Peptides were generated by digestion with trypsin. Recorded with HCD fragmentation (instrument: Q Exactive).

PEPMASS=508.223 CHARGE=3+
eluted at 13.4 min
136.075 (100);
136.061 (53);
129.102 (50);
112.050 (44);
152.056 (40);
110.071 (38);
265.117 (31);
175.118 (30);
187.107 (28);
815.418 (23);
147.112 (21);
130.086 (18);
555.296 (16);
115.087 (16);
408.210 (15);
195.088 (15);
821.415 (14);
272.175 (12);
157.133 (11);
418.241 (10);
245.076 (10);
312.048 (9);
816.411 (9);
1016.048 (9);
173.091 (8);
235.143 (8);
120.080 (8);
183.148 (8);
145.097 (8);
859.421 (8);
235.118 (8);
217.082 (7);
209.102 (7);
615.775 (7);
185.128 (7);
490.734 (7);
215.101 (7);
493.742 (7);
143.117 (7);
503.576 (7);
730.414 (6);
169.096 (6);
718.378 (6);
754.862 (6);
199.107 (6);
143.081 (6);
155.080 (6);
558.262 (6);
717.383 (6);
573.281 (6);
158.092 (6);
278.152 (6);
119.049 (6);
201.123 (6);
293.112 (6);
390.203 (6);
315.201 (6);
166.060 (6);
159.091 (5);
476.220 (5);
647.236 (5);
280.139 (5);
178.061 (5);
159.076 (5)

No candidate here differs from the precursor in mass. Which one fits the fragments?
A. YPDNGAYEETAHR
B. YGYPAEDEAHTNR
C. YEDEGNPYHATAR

C: YEDEGNPYHATAR.

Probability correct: 0.99
What each peak is:
110.071	imm. H
136.075	imm. Y
158.092	y1-17
175.118	y1
265.117	a2
278.152	y5^2
293.112	b2
408.210	y7^2
418.241	y4
493.742	y9^2
555.296	y5
558.262	y10^2
615.775	y11^2
815.418	y7